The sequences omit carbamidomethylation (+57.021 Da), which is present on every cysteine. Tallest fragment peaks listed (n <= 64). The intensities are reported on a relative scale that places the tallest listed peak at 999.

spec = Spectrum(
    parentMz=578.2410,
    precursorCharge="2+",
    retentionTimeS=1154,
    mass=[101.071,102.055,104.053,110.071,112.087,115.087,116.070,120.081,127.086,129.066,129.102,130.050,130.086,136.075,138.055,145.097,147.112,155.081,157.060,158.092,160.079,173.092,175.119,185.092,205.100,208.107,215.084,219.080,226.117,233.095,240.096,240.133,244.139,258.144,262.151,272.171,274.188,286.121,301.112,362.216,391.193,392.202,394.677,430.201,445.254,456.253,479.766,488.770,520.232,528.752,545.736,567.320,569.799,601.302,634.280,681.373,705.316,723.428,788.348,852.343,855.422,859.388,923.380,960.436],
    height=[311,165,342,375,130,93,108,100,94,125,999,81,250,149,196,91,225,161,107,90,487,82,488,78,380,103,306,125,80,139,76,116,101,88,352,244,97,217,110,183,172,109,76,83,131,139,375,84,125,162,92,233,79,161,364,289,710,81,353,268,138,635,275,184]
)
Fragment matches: 175.12 is y1 +R, 262.15 is y2 +S, 391.19 is y3 +E, 520.23 is y4 +E, 634.28 is y5 +N, 705.32 is y6 +A, 852.34 is y7 +M[Oxidation], 923.38 is y8 +A, 233.10 is b2 +MT, 158.09 is y1-17, 244.14 is y2-18, 788.35 is y7-64, 859.39 is y8-64, 960.44 is y9-64, 215.08 is b2-18, 286.12 is b3-18, 205.10 is a2, 102.06 is imm E, 104.05 is imm M, 112.09 is imm R-17
Rank 1: MTAM[Oxidation]ANEESR (0.99)
Elemental formula: C43H74N14O19S2; Mass error: -1.9 ppm; Intensity explained: 43%; Protein: Coiled-coil domain-containing protein 93 (CCDC93, Q567U6); Residues: 260-269; Observed mass: 1154.467 Da; Residues the ladder does not order: M1-T2

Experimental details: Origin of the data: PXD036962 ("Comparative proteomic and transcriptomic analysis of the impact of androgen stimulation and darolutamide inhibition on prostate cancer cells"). The material is from Homo sapiens. Recorded for this sample: strain: VCaP; material: prostate cancer cell line. Digest: trypsin. Measured on Q Exactive Plus (HCD).